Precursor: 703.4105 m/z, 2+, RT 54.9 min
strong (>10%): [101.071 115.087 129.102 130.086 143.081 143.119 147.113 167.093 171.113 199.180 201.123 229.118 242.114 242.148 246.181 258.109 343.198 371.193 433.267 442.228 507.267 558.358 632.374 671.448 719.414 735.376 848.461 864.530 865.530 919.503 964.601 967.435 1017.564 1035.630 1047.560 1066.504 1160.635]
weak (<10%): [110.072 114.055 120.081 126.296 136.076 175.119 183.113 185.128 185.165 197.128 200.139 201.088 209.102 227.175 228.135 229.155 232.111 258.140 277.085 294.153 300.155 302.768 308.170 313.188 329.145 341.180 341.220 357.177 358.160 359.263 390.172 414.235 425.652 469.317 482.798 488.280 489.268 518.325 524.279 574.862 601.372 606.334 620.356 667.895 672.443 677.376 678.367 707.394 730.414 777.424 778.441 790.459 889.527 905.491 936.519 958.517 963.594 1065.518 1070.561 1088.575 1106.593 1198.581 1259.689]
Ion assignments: 147.11 = y1, 246.18 = y2, 359.26 = y3, 558.36 = y5, 671.45 = y6, 865.53 = y7, 433.27 = y7++, 964.60 = y8, 482.80 = y8++, 1035.63 = y9, 518.33 = y9++, 574.86 = y10++, 632.37 = y11++, 667.90 = y12++, 143.08 = b2, 258.11 = b3, 371.19 = b4, 442.23 = b5, 735.38 = b7, 848.46 = b8, 919.50 = b9, 1047.56 = b10, 524.28 = b10++, 1160.64 = b11, 1259.69 = b12, 129.10 = y1-H2O, 130.09 = y1-NH3, 229.16 = y2-NH3, 469.32 = y4-H2O, 115.09 = a2, 343.20 = a4, 414.24 = a5, 143.12 = int AV-CO, 171.11 = int AV, 185.13 = int LA, 201.12 = int DL-CO, 229.12 = int DL, 242.15 = int QI, 300.16 = int ADL, 308.17 = int H(cam)L, 313.19 = int LAQ, 341.22 = int QIV, 507.27 = int H(cam)LAQ, 101.07 = Q immonium, 110.07 = H immonium
Suggested sequence: AADLAVH(cam)LAQIVK
Chance of being right: 90%
Formula: C63H108N18O18; Calculated mass: 1404.8089 Da; Share of listed intensity explained: 66%; Cleavages seen: 12 of 12; Protein match: Succinate--CoA ligase [ADP-forming] subunit beta, mitochondrial (ScsbetaA, Q95U38); Precursor neutral mass: 1404.806 Da; Residues the ladder does not order: none

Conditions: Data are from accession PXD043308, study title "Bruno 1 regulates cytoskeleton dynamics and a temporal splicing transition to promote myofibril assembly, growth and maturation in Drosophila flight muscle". Sample: Drosophila melanogaster. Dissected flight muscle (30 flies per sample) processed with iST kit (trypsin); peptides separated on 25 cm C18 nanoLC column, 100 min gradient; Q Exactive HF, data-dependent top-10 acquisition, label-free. Conditions of this sample: material: flight muscle. The digest was prepared with trypsin. MS instrument: Q Exactive HF | fragmentation: HCD.